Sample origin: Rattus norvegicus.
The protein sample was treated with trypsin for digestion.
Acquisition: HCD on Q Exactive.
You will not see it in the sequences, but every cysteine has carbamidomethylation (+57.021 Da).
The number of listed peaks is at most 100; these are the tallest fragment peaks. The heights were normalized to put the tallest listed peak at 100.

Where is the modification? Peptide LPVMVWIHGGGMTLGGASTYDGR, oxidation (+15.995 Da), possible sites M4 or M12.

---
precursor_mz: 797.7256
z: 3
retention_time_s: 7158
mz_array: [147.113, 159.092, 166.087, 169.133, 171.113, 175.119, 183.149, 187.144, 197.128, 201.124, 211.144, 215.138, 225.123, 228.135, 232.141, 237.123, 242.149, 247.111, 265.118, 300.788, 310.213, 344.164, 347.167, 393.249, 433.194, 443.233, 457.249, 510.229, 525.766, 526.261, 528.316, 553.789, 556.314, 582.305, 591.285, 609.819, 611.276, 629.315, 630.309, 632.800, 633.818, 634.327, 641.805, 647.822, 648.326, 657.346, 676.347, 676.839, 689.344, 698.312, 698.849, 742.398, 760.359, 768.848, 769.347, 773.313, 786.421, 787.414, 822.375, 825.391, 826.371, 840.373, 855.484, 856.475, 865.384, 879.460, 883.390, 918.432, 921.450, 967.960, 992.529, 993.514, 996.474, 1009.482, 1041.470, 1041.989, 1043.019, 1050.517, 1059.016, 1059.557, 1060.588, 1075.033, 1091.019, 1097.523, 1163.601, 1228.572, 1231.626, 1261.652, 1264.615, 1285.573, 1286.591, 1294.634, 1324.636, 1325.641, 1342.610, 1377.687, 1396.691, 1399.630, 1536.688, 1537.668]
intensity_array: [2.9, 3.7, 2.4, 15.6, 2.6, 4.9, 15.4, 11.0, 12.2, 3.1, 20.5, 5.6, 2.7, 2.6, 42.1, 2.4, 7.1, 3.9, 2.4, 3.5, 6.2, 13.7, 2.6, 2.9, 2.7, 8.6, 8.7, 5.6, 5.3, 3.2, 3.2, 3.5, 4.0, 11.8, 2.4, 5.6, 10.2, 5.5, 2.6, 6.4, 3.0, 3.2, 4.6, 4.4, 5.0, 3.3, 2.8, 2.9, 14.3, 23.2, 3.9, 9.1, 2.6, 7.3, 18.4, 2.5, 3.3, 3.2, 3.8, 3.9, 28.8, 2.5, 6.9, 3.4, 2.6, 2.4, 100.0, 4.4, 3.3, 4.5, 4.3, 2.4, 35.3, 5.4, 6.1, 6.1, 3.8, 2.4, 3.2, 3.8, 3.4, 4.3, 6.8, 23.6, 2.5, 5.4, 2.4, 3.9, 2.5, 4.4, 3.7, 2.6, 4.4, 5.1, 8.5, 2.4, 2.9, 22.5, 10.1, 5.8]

b(11)(2+) at 582.305, y(15) at 1399.630 and y(16) at 1536.688 can be explained by M4 but not by M12. The peptide is LPVM(+15.99)VWIHGGGMTLGGASTYDGR; the site is M4.

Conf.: 0.99
Assigned peaks:
- y(1) +R, 175.119
- y(2) +G, 232.141
- y(3) +D, 347.167
- y(4) +Y, 510.229
- y(5) +T, 611.276
- y(6) +S, 698.312
- y(7) +A, 769.347
- y(8) +G, 826.371
- y(9) +G, 883.390
- y(10) +L, 996.474
- y(11) +T, 1097.523
- y(12) +M, 1228.572
- y(13) +G, 1285.573
- y(14) +G, 1342.610
- y(15) +G, 1399.630
- y(16) +H, 1536.688
- y(16)(2+), 768.848
- y(17)(2+) +I, 825.391
- y(18)(2+) +W, 918.432
- y(19)(2+) +V, 967.960
- y(20)(2+) +M(+15.99), 1041.470
- y(21)(2+) +V, 1091.019
- b(2) +LP, 211.144
- b(3) +V, 310.213
- b(4) +M(+15.99), 457.249
- b(5) +V, 556.314
- b(6) +W, 742.398
- b(7) +I, 855.484
- b(8) +H, 992.529
- b(10)(2+) +GG, 553.789
- b(11) +G, 1163.601
- b(11)(2+), 582.305
- b(12) +M, 1294.634
- b(12)(2+), 647.822
- y(9)-H2O, 865.384
- y(9)-H2O(2+), 433.194
- y(20)-CH4SO(2+), 1009.482
- y(21)-CH4SO(2+), 1059.016
- b(4)-CH4SO, 393.249
- b(13)-H2O, 1377.687
- b(13)-H2O(2+), 689.344
- a(2), 183.149
- int PV-CO, 169.133
- int LG, 171.113
- int TL-CO, 187.144
- int PV, 197.128
- int TL, 215.138
- int LGG, 228.135
- int TY-CO, 237.123
- int VM(+15.99), 247.111
- int TY, 265.118
- int PVM(+15.99), 344.164
- int PVM(+15.99)V, 443.233
- int PVM(+15.99)VW, 629.315
- imm W, 159.092
- b(12)(2+) 13C, 648.326